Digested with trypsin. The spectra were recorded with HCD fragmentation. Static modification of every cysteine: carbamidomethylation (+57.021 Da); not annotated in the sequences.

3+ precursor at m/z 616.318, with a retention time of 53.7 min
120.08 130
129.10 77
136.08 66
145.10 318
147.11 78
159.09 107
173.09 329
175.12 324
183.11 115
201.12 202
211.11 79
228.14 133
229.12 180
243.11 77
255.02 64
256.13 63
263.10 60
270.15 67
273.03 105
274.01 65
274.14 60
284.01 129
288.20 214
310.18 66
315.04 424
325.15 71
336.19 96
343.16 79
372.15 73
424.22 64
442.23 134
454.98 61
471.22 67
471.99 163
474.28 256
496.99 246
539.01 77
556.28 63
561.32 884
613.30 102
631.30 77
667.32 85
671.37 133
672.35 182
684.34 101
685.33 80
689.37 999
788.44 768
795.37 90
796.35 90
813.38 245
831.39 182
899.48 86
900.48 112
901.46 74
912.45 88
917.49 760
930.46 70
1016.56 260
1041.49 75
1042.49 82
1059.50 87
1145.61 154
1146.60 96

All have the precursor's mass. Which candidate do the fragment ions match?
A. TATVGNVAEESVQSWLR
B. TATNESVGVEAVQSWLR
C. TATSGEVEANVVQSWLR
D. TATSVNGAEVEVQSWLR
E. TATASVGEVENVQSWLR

D, which is TATSVNGAEVEVQSWLR. A count of matched b and y ions gives 9 for A, 9 for B, 9 for C, 15 for D and 9 for E.

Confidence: almost certain
Marked peaks:
y1	175.12
y2	288.20
y3	474.28
y4	561.32
y5	689.37
y6	788.44
y7	917.49
y8	1016.56
y9	1145.61
b2	173.09
b3	274.14
b7	631.30
b9	831.39
b10	930.46
b11	1059.50
y5-H2O	671.37
y5-NH3	672.35
y5-H2O²⁺	336.19
y7-H2O	899.48
b3-H2O	256.13
b4-H2O	343.16
b5-H2O	442.23
b6-H2O	556.28
b7-H2O	613.30
b8-H2O	684.34
b9-H2O	813.38
b10-H2O	912.45
b11-H2O	1041.49
a2	145.10
int. EV-CO	201.12
int. EV-H2O	211.11
int. VQ	228.14
int. EV	229.12
int. NGA	243.11
int. NGAE	372.15
imm. W	159.09